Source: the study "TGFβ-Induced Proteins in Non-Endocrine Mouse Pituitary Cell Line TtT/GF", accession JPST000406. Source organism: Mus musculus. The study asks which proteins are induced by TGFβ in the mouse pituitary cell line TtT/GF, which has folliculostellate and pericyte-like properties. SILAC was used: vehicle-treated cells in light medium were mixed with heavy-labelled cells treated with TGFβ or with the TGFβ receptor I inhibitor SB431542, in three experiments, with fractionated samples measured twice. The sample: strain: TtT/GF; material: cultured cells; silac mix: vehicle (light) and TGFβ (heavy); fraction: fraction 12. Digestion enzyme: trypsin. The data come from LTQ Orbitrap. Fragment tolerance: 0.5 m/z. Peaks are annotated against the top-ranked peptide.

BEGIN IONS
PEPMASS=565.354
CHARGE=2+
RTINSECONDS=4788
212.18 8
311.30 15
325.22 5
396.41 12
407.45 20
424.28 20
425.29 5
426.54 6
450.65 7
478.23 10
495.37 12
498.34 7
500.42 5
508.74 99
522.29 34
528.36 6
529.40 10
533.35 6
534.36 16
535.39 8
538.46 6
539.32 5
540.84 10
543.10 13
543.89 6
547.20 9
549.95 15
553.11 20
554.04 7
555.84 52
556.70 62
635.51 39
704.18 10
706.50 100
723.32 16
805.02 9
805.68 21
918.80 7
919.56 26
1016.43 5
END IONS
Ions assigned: 325.22 [b3] | 396.41 [a4] | 407.45 [y3] | 424.28 [b4] | 425.29 [b4 iso1] | 478.23 [b5-17] | 495.37 [b5] | 508.74 [y9^2+] | 522.29 [y4] | 556.70 [precursor-18^2+] | 635.51 [y5] | 706.50 [y6] | 723.32 [b7] | 805.68 [y7] | 919.56 [y8]
Proposed sequence: LPNVALDLLR(+6)
P(correct): 0.99
Modifications: a heavy SILAC label on R10
Formula: C45[13C]6H90N14O14
Theoretical neutral mass: 1128.6962 Da
Share of listed intensity explained: 64%
Bond coverage: 7 of 9
Species: Mus musculus
Neutral mass: 1128.693 Da